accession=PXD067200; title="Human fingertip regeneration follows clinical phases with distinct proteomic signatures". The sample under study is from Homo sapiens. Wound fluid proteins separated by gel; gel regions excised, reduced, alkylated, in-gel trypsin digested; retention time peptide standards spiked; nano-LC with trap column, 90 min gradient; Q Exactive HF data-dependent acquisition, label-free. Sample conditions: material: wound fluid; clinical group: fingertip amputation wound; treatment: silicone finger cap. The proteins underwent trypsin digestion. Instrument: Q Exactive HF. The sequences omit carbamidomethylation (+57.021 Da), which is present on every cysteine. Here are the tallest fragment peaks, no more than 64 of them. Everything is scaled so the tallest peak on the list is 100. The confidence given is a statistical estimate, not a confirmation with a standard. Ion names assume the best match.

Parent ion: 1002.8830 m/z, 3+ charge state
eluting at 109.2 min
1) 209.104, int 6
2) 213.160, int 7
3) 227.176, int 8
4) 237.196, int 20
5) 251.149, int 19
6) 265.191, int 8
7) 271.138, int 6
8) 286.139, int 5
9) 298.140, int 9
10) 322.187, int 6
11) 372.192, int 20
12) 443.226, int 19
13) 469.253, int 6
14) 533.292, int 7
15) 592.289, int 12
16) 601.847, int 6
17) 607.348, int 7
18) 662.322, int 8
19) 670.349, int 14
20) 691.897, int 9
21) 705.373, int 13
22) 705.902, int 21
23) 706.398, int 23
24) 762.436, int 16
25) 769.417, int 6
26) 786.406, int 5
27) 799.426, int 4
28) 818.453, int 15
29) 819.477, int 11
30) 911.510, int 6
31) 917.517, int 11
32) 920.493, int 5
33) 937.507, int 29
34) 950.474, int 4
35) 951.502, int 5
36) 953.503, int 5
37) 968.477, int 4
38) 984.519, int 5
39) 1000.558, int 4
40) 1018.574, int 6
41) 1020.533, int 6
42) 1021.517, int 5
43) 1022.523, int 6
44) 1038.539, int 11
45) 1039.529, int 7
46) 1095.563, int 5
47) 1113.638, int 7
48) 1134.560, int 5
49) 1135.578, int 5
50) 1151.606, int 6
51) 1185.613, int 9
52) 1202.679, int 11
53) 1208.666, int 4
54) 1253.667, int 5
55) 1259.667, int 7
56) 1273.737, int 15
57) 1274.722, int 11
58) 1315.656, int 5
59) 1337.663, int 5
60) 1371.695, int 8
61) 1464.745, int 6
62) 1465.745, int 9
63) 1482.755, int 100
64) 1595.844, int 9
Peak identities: 209.10 = internal AH, 213.16 = internal LV, 227.18 = b2, 251.15 = internal HL, 298.14 = internal PAE, 322.19 = internal AHL, 469.25 = y9++, 533.29 = y5, 670.35 = y6, 706.40 = b13++, 769.42 = y7, 911.51 = b17++, 920.49 = y9-NH3, 937.51 = y9, 1020.53 = y10-H2O, 1021.52 = y10-NH3, 1022.52 = y10-NH3 isotope, 1038.54 = y10, 1185.61 = y11, 1274.72 = b12, 1464.75 = y14-H2O, 1465.75 = y14-NH3, 1482.76 = y14, 1595.84 = y15
Best match: LLSHCLLVT(-h2o)LAAHLPAEFTPAVHASLDK - doubtful or LLS(-h2o)HCLLVTLAAHLPAEFTPAVHASLDK - doubtful